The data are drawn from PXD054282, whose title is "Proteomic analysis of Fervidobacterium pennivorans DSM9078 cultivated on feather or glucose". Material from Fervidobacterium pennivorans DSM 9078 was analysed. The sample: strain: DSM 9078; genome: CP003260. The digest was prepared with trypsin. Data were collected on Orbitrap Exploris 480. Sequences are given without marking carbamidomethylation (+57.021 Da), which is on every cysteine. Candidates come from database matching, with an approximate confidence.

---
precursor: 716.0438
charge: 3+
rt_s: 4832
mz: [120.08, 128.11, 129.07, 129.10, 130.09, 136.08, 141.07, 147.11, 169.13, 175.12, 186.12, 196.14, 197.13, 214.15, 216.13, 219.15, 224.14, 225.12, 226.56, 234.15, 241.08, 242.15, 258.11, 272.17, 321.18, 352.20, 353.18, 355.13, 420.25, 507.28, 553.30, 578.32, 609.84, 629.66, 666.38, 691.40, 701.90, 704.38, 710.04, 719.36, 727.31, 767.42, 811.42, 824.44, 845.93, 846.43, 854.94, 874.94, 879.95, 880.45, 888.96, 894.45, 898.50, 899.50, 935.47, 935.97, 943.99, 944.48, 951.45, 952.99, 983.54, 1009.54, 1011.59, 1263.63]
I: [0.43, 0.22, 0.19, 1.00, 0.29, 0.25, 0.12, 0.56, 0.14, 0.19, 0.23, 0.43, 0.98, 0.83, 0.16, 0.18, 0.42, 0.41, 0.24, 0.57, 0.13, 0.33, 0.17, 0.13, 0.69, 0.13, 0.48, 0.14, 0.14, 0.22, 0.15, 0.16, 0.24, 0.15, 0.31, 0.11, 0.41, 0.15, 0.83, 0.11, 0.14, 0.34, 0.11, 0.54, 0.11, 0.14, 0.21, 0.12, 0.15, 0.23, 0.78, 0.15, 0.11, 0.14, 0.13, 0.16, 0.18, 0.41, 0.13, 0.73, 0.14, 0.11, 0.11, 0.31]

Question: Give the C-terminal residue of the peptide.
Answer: The residue is lysine (K).

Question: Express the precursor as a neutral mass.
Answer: That works out to 2145.110 Da: (m/z − 1.00728) × 3.

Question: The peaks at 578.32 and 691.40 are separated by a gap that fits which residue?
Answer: The interval measures 113.08 and matches leucine or isoleucine (L/I), residue mass 113.08.

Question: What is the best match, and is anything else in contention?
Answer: QLQENMAIIREELASVSSK (0.99)

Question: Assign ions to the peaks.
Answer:
m/z 129.10: y1-H2O
m/z 130.09: y1-NH3
m/z 147.11: y1
m/z 214.15: a2
m/z 216.13: y2-H2O
m/z 224.14: b2-H2O
m/z 225.12: b2-NH3
m/z 234.15: y2
m/z 242.15: b2
m/z 258.11: int QE
m/z 321.18: y3
m/z 352.20: b3-H2O
m/z 353.18: b3-NH3
m/z 420.25: y4
m/z 507.28: y5
m/z 553.30: y10^2
m/z 578.32: y6
m/z 609.84: y11^2
m/z 666.38: y12^2
m/z 691.40: y7
m/z 701.90: y13^2
m/z 710.04: p-H2O^3
m/z 719.36: b12-H2O^2
m/z 727.31: b6-NH3
m/z 767.42: y14^2
m/z 811.42: b14-H2O^2
m/z 824.44: y15^2
m/z 854.94: b15-H2O^2
m/z 879.95: y16-H2O^2
m/z 880.45: y16-NH3^2
m/z 888.96: y16^2
m/z 943.99: y17-H2O^2
m/z 944.48: y17-NH3^2
m/z 952.99: y17^2
m/z 1009.54: y18^2